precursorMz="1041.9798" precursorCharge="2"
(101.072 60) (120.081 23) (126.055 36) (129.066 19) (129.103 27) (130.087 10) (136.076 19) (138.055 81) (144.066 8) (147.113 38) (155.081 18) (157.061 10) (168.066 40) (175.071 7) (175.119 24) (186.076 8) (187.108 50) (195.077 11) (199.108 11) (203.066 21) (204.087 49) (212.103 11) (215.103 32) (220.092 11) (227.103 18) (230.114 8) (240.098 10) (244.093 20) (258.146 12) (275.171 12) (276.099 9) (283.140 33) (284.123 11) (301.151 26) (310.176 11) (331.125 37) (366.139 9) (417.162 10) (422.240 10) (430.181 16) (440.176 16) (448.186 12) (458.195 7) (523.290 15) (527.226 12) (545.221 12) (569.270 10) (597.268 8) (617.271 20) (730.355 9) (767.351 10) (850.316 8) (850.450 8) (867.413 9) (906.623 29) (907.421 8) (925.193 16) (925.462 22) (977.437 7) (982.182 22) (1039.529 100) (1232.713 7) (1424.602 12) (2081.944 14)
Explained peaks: 147.113 -> y1 +K | 310.176 -> y2 +Y | 1039.529 -> y8 | 301.151 -> b3 +ATQ | 448.186 -> b4 +M[Oxidation] | 129.103 -> y1-H2O | 130.087 -> y1-NH3 | 155.081 -> b2-H2O | 283.140 -> b3-H2O | 284.123 -> b3-NH3 | 527.226 -> b5-H2O | 244.093 -> internal EGG | 617.271 -> internal PPMYQ | 730.355 -> internal PPMYQL | 101.072 -> Imm-Q | 136.076 -> Imm-Y
Assignment: ATQM[Oxidation]PEGGQGAPPMYQLYK (prob. 0.90)
Modified residues: oxidation on M4
Formula: C91H139N23O29S2
From protein: DNA-dependent protein kinase catalytic subunit (PRKDC, P78527)
Species: Homo sapiens
Precursor neutral mass: 2081.945 Da

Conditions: The sample was sourced from Homo sapiens. Experimental condition: strain: HCT116 RAD21-mAID-mClover OsTIR1; material: chromatin-bound protein immunoprecipitate. Proteolysis was carried out with trypsin. Acquisition instrument: Q Exactive. Peaks come from MaxQuant's processed lists, in which most multiply charged fragments are given as 1+.